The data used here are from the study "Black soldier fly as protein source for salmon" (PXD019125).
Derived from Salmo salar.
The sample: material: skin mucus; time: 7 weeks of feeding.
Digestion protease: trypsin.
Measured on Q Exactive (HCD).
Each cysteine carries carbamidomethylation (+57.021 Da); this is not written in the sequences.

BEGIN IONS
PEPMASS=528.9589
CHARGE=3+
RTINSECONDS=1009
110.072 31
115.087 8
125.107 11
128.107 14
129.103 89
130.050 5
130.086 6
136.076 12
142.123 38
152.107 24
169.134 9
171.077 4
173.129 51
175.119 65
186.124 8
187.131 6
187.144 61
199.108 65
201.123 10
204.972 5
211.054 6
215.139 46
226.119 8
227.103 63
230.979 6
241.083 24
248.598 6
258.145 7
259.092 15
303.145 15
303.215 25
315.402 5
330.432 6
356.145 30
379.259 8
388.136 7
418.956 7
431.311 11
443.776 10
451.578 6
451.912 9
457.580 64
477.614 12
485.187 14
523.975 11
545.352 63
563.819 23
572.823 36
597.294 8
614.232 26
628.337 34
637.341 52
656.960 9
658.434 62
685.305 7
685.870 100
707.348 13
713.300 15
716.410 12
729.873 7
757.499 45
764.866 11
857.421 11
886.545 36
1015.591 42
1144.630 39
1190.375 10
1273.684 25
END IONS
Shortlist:
- LTPEEEEVINKKR - 0.99
Precursor error: +1.9 ppm; Explained intensity: 68%; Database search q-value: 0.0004; Measured neutral mass: 1583.855 Da; Stretches of unproven order: L1-T2
Identified fragments:
  175.119 y_1
  187.144 a_2
  199.108 internal-TP
  215.139 b_2
  227.103 internal-PE
  241.083 internal-EE-H2O
  259.092 internal-EE
  303.215 y_2
  356.145 internal-PEE
  379.259 y_6^2
  388.136 internal-EEE
  431.311 y_3
  443.776 y_7^2
  457.580 y_11^3
  485.187 internal-PEEE
  545.352 y_4
  563.819 y_9-H2O^2
  572.823 y_9^2
  614.232 internal-PEEEE
  628.337 y_10-H2O^2
  637.341 y_10^2
  658.434 y_5
  685.870 y_11^2
  713.300 internal-PEEEEV
  757.499 y_6
  886.545 y_7
  1015.591 y_8
  1144.630 y_9
  1273.684 y_10